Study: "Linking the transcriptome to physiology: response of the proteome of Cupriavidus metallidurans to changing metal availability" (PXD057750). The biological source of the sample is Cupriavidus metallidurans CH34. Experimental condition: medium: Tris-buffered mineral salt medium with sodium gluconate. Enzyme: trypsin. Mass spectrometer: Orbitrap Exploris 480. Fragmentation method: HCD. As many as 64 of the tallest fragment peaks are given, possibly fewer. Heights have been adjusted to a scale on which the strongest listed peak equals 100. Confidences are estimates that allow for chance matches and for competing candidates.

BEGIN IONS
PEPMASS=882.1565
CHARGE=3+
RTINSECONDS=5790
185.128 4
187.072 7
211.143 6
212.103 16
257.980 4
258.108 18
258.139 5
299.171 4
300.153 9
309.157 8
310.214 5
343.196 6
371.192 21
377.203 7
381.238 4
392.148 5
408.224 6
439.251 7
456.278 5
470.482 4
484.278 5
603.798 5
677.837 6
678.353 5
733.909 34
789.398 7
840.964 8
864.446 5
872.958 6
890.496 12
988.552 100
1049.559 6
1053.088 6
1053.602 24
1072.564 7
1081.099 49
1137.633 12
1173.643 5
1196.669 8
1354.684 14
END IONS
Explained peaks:
| m/z | ion |
|---|---|
| 185.128 | internal-AL |
| 187.072 | internal-GE |
| 258.108 | internal-GEA |
| 299.171 | internal-LGQ |
| 300.153 | b3 |
| 343.196 | a4 |
| 371.192 | b4 |
| 456.278 | a5 |
| 484.278 | b5 |
| 733.909 | y16++ |
| 840.964 | y18++ |
| 890.496 | y19++ |
| 988.552 | y21++ |
| 1049.559 | b23-H2O++ |
| 1072.564 | y23-NH3++ |
| 1081.099 | y23++ |
| 1137.633 | y24++ |
| 1196.669 | y14 |
Hits: {"LGEALGQPVVVDNRPGAGGTIGGALVAR": "90%"}
Calculated mass: 2643.4456 Da | Error: +0.8 ppm | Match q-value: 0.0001 | Species: Cupriavidus metallidurans | Order taken from the database: L1-E3, G6-Q7, P8-V9, V11-D12, N13-R14, P15-R28